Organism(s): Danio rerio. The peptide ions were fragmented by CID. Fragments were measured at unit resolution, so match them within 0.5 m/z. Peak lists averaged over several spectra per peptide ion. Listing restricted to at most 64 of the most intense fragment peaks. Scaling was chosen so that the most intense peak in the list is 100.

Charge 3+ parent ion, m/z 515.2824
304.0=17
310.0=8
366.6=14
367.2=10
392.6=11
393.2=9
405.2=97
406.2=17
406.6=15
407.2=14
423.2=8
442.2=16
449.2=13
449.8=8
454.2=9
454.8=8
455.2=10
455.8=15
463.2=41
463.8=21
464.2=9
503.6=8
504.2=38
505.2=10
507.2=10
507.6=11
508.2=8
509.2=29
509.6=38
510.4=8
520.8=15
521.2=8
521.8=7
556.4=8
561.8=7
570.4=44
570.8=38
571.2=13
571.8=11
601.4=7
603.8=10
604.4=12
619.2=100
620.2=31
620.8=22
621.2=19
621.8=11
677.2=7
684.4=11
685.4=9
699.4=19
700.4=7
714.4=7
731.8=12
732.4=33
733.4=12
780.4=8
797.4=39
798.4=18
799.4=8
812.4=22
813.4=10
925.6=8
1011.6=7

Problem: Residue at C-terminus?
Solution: Arginine, R.

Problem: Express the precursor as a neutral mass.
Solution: Using (m/z − 1.00728) × 3, the mass is 1542.825 Da.

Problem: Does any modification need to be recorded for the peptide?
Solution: No, there is none to report.

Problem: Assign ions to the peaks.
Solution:
ion	m/z
y2	304.0
y3	405.2
y4	504.2
y5	619.2
y6	732.4
y6²⁺	366.6
y7²⁺	423.2
b4	442.2
b6	699.4
b7	812.4
b7²⁺	406.6
b8	925.6
b8²⁺	463.2
b9²⁺	520.8
b10²⁺	570.8
b11²⁺	620.8
y5-H2O	601.4
y6-H2O	714.4
prec-H2O³⁺	509.6
y3 isotope	406.2
y4 isotope	505.2
y5 isotope	620.2
b6 isotope	700.4
y6 isotope	733.4
b7 isotope	813.4

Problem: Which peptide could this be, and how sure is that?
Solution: KLAEQELLDVTER (confident, 99%)

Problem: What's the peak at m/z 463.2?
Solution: m/z 463.2: b8²⁺, the first 8 residues (KLAEQELL), charge 2+.

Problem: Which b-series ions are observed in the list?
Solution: b4, b6, b7, b8, b9, b10 and b11.